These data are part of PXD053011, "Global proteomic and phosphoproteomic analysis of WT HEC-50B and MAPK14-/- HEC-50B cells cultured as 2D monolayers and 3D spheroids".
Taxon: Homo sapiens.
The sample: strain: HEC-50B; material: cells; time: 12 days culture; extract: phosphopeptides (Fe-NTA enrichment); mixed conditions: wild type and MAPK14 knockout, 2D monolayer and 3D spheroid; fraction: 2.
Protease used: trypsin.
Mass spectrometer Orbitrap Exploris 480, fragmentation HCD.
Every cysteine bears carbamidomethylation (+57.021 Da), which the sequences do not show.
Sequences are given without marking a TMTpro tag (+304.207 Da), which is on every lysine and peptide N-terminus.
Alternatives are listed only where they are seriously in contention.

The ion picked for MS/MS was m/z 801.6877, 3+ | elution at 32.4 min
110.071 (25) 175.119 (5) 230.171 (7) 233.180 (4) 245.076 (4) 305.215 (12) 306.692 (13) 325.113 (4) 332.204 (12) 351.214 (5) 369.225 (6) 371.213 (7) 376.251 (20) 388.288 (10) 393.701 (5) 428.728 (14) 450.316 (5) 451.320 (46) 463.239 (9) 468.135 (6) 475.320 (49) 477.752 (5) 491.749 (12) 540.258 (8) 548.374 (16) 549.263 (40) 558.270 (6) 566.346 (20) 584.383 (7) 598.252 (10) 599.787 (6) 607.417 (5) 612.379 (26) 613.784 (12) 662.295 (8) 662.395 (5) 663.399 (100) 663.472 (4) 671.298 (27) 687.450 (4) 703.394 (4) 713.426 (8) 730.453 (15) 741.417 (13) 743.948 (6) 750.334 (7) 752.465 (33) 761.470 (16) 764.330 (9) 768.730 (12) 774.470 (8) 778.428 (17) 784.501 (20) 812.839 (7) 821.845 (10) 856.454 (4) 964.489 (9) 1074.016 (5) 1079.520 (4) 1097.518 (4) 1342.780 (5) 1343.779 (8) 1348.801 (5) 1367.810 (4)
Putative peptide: AVHEDS(+79.97)GDEDGEDPDK
Chance of being right: 0.99
Modified residues: phosphorylation on S6
Chemical formula: C83[13C]14H150N21[15N]4O43P
Precursor mass error: +0.2 ppm
Share of listed intensity explained: 68%
Bond coverage: 13 of 15
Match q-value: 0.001
Source protein: Histone deacetylase 2 (HDAC2, Q92769)
Position in protein: 389-404
Precursor neutral mass: 2402.041 Da
Termini: one end was not made by the enzyme
Order taken from the database: S6-G7, G11-E12
Assignments:
110.071	Imm-H
245.076	internal ED
305.215	tag ion
306.692	b3++
332.204	y3++
371.213	b4++
376.251	b1
428.728	b5++
451.320	y1
463.239	b6-H3PO4++
475.320	b2
491.749	b7-H3PO4++
540.258	y7++
549.263	b8-H3PO4++
566.346	y2
584.383	a3
598.252	b8++
612.379	b3
613.784	b9-H3PO4++
662.295	y9++
663.399	y3
671.298	b10-H3PO4++
713.426	a4
741.417	b4
764.330	b12-H3PO4++
778.428	y4
821.845	b13-H3PO4++
856.454	b5
964.489	y6
1079.520	y7
1097.518	b8-H3PO4